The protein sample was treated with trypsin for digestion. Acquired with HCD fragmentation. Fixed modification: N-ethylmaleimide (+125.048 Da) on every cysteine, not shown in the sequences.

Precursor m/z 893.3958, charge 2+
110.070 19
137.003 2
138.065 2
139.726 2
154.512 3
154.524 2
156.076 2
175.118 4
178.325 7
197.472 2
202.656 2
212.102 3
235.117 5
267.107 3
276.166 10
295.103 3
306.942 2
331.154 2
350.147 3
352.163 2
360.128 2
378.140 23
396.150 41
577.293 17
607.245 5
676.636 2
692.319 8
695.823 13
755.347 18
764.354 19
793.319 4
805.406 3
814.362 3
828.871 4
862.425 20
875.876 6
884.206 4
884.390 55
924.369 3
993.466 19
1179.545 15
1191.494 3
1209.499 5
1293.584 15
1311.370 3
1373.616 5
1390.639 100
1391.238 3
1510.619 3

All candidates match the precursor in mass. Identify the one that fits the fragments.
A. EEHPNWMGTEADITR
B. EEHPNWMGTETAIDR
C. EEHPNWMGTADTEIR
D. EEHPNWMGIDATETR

Final answer: D, EEHPNWMGIDATETR. Series b and y, matched ions: 16 for A, 14 for B, 14 for C and 19 for D.

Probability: 0.99
Fragment annotation: y1 (175.118), y2 (276.166), y5 (577.293), y6 (692.319), y7 (805.406), y8 (862.425), y9 (993.466), y10 (1179.545), y11 (1293.584), y12 (1390.639), y12++ (695.823), y13++ (764.354), y14++ (828.871), b3 (396.150), b5 (607.245), b6 (793.319), b7 (924.369), b10 (1209.499), b13 (1510.619), y12-NH3 (1373.616), y13-H2O++ (755.347), b3-H2O (378.140), b10-H2O (1191.494), parent-H2O++ (884.390), int(PN) (212.102), int(HP) (235.117), int(EH) (267.107), imm. H (110.070)